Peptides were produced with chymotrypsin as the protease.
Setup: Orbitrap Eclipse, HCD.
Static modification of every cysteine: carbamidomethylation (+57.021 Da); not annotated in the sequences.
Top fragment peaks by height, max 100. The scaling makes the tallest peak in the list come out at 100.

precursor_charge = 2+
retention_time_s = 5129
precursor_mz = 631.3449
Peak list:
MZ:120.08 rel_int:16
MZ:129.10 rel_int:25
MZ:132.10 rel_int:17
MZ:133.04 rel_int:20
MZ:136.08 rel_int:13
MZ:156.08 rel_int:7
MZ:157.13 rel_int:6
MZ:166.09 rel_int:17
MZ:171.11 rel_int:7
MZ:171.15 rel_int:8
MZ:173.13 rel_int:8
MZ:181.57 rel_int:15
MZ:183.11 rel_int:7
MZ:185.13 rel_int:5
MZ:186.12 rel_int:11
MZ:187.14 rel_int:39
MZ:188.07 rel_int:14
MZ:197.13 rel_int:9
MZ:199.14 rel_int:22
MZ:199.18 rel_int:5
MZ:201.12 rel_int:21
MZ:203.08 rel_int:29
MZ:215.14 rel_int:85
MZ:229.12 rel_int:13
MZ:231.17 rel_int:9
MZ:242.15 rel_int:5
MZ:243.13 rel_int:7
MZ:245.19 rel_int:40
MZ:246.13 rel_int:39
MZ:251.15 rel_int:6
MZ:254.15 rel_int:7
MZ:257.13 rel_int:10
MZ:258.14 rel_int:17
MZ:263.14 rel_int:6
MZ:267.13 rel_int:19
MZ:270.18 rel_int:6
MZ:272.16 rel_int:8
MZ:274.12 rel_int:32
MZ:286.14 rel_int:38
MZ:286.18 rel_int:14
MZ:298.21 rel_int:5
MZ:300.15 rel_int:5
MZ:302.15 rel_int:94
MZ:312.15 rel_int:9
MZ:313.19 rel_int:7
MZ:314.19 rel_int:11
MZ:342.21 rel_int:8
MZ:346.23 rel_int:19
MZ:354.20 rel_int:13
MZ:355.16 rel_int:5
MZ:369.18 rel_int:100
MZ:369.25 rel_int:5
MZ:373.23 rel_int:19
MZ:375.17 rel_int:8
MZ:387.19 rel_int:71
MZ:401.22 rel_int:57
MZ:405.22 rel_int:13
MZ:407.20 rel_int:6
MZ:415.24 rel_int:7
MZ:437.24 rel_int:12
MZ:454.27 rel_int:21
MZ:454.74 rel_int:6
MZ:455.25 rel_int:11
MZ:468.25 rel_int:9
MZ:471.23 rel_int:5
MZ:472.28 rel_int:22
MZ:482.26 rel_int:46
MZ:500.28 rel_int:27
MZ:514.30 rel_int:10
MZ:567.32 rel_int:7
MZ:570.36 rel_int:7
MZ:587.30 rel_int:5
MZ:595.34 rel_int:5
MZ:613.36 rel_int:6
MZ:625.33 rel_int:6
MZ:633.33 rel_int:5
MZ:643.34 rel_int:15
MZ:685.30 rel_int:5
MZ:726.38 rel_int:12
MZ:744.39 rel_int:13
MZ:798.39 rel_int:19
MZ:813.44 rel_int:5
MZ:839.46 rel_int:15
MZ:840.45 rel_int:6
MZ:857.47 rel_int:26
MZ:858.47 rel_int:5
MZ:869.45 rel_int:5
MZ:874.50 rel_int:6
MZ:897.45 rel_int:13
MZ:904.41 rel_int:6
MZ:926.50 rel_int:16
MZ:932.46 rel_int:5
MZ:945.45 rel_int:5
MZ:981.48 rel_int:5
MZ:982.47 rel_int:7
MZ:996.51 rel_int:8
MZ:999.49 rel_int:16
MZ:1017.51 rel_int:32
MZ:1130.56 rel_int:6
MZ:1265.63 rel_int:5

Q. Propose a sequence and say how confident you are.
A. {"GKQSLETICLL": 0.99}

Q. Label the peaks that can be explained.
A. {"y1": 132.10, "y2": 245.19, "y3": 405.22, "b2": 186.12, "b4": 401.22, "b5": 514.30, "b6": 643.34, "b7": 744.39, "b8": 857.47, "b9": 1017.51, "b6-H2O": 625.33, "b7-H2O": 726.38, "b8-H2O": 839.46, "b8-NH3": 840.45, "b9-H2O": 999.49, "C(cam) immonium": 133.04}

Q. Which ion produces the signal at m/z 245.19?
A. The peak at m/z 245.19 is assigned to y2, which represents the last 2 residues (LL), charge 1+.

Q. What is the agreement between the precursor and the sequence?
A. Since the calculated m/z is 631.3447, the error works out to +0.4 ppm.

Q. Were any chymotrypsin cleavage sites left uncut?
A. 2 missed: after L5 and L10.

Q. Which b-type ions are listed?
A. b2, b4, b5, b6, b7, b8 and b9.